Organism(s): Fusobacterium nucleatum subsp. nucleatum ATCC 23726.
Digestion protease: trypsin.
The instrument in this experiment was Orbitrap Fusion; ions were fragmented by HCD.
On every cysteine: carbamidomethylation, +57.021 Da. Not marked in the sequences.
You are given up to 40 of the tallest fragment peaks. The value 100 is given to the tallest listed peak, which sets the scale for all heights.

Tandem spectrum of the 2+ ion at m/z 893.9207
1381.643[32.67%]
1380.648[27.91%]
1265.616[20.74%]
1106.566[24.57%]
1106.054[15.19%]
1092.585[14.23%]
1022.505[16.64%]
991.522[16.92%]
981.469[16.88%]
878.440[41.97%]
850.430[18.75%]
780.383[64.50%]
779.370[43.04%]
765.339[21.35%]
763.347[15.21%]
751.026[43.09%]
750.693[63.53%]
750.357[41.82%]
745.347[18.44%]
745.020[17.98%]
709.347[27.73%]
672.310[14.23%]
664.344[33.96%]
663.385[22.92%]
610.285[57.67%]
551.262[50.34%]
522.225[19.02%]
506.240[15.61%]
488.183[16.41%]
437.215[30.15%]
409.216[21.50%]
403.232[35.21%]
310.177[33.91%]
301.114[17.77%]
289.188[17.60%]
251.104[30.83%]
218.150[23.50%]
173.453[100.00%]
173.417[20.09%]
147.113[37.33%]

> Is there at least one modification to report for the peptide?
Affirmative: deamidation on N4.

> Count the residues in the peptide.
15 residues long.

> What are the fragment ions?
y1 147.113; a2 251.104; internal GNE 301.114; y2 310.177; b4 522.225; y5 610.285; y6 709.347; y7-NH3 763.347; y7 780.383; y9 1022.505; y11 1265.616; y12 1380.648; y12 13C 1381.643

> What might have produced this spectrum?
DYKN[Deamidated]GWEIAVGNEYK (secure, 99%)

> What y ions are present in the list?
y1, y2, y5, y6, y7, y9, y11 and y12.

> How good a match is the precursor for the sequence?
The computed m/z is 893.9178; the error is therefore +3.3 ppm.